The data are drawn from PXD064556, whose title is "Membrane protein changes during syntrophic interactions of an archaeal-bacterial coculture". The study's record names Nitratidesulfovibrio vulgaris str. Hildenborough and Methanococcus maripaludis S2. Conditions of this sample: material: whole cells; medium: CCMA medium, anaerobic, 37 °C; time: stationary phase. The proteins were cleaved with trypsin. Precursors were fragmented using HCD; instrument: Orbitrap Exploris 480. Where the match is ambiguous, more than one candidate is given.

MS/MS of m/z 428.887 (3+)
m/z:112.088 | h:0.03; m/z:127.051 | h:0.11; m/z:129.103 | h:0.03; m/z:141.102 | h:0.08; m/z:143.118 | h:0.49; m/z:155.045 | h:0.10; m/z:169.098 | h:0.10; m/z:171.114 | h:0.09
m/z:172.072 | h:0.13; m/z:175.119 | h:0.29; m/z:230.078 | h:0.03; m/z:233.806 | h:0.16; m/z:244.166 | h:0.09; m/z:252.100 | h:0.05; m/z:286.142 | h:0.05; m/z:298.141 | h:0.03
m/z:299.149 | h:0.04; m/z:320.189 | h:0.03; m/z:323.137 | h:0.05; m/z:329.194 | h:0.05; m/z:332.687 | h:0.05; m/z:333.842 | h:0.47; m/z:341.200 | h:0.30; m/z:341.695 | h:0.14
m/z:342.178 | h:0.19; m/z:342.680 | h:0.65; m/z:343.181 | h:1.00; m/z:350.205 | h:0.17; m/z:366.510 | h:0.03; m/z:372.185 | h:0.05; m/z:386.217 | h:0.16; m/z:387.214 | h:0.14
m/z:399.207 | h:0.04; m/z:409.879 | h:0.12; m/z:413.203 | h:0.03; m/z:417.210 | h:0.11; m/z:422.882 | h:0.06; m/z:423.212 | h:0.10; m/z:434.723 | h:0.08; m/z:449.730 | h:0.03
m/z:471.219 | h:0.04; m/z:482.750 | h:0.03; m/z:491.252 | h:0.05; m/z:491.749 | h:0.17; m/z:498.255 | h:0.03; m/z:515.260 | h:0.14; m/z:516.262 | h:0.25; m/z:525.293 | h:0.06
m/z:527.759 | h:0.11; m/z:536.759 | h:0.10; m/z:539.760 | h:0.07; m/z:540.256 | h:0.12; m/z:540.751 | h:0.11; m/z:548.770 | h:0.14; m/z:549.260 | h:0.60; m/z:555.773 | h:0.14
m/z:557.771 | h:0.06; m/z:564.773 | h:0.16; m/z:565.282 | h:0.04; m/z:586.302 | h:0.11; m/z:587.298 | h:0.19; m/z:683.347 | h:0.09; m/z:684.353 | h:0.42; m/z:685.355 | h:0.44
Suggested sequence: GLDNADRRPDR (0.98)
Formula: C50H85N21O19
Intensity explained: 39%
Backbone bonds with an ion: 8 of 10
From protein: Lipoprotein, putative (DVU_1842, Q72AZ8)
Protein positions: 79-89
Species: Nitratidesulfovibrio vulgaris
Measured neutral mass: 1283.639 Da
Residues the ladder does not order: N4-A5
Fragment assignments: R-NH3 immonium 112.088, a2 143.118, b2 171.114, y1 175.119, b3 286.142, y8³⁺ 333.842, y5-H2O²⁺ 341.200, y5-NH3²⁺ 341.695, y5²⁺ 350.205, y9³⁺ 372.185, y6-NH3²⁺ 399.207, y10³⁺ 409.879, prec-H2O³⁺ 422.882, prec-NH3³⁺ 423.212, y7-NH3²⁺ 434.723, b8²⁺ 449.730, b5 471.219, y8-H2O²⁺ 491.252, y8-NH3²⁺ 491.749, b9²⁺ 498.255, y4-H2O 525.293, y9-H2O²⁺ 548.770, y9-NH3²⁺ 549.260, b10²⁺ 555.773, y9²⁺ 557.771